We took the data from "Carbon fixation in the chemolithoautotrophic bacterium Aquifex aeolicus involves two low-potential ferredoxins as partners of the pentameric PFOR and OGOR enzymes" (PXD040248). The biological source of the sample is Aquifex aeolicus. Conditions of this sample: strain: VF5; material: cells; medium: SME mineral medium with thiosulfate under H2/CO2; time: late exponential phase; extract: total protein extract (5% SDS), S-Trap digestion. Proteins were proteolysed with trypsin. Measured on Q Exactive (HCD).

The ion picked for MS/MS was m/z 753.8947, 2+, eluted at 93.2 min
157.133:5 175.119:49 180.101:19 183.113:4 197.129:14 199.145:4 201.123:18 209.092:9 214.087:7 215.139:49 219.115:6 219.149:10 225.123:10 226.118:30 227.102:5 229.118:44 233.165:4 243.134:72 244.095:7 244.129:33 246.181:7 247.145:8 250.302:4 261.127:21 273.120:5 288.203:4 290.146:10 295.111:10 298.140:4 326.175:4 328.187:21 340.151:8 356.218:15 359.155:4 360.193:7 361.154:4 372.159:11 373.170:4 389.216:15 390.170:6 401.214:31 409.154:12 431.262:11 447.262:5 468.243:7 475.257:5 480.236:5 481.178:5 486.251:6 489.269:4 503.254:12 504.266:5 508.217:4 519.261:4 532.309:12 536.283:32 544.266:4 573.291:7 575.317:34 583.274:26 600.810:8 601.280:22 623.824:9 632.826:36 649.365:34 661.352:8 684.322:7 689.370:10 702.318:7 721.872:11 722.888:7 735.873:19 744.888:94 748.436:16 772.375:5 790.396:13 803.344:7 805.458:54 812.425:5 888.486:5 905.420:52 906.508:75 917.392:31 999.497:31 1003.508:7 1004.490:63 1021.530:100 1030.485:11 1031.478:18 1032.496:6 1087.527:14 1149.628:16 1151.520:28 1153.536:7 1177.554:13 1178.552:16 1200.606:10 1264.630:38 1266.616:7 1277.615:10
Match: ELDKDTGVIFVDR, confident, 99%
Mods: none
Chemical formula: C66H107N17O23
Calculated monoisotopic mass: 1505.7726 Da
Matched intensity: 56%
Backbone bonds with an ion: 12 of 12
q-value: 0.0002
Protein: Inorganic pyrophosphatase (ppa, O67501)
Position in protein: 31-43
Organism: Aquifex aeolicus
Observed mass: 1505.775 Da
Termini: one end was not made by the enzyme
Peaks accounted for: 175.119 (y1+ +R), 290.146 (y2+ +D), 389.216 (y3+ +V), 536.283 (y4+ +F), 649.365 (y5+ +I), 748.436 (y6+ +V), 805.458 (y7+ +G), 906.508 (y8+ +T), 1021.530 (y9+ +D), 1149.628 (y10+ +K), 575.317 (y10++), 632.826 (y11++ +D), 689.370 (y12++ +L), 243.134 (b2+ +EL), 486.251 (b4+ +DK), 601.280 (b5+ +D), 273.120 (y2-NH3+), 519.261 (y4-NH3+), 888.486 (y8-H2O+), 1003.508 (y9-H2O+), 623.824 (y11-H2O++), 225.123 (b2-H2O+), 340.151 (b3-H2O+), 468.243 (b4-H2O+), 583.274 (b5-H2O+), 684.322 (b6-H2O+), 1200.606 (b11-NH3+), 600.810 (b11-NH3++), 215.139 (a2+), 573.291 (a5+), 744.888 (precursor-H2O++), 201.123 (internal-LD-CO), 219.149 (internal-FV-CO), 229.118 (internal-LD), 244.129 (internal-DK), 247.145 (internal-FV), 359.155 (internal-DKD), 373.170 (internal-DTGV), 475.257 (internal-IFVD)